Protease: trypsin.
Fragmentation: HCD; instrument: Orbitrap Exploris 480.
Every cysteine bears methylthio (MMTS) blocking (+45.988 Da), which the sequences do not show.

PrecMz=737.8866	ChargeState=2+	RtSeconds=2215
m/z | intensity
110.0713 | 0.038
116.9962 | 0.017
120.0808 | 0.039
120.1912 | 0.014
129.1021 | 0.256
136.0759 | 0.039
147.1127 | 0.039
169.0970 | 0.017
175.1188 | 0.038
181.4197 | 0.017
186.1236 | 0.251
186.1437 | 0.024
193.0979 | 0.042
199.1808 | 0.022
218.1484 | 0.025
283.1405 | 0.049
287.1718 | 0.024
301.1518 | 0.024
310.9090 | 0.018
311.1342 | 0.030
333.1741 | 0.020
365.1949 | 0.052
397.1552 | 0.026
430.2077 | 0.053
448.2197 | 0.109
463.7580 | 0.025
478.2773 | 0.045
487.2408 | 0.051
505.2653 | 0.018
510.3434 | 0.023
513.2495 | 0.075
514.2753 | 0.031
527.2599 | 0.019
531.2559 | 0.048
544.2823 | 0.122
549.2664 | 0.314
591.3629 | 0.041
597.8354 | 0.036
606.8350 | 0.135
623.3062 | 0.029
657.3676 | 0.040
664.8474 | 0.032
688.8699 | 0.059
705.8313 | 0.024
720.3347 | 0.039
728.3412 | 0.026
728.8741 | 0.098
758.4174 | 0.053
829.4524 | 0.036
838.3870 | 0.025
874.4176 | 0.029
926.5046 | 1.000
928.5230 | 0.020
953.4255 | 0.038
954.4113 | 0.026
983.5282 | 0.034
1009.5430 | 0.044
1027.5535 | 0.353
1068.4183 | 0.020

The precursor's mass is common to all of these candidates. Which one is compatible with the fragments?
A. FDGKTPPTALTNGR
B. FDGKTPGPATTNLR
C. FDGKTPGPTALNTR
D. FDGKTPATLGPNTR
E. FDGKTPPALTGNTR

Result: D, FDGKTPATLGPNTR. Counting the matched b and y ions gives 9 for A, 9 for B, 9 for C, 12 for D and 9 for E.

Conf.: 0.99
Identified fragments: 120.08 [Imm-F], 169.10 [int. PA], 175.12 [y1], 186.12 [int. GK], 287.17 [int. GKT], 301.15 [int. DGK], 430.21 [b4-18], 448.22 [b4], 463.76 [y9(2+)], 514.28 [y10(2+)], 527.26 [y5-17], 531.26 [b5-18], 544.28 [y5], 549.27 [b5], 597.84 [y12-18(2+)], 606.84 [y12(2+)], 657.37 [y6], 728.87 [precursor-18(2+)], 758.42 [y7], 829.45 [y8], 926.50 [y9], 1009.54 [y10-18], 1027.55 [y10]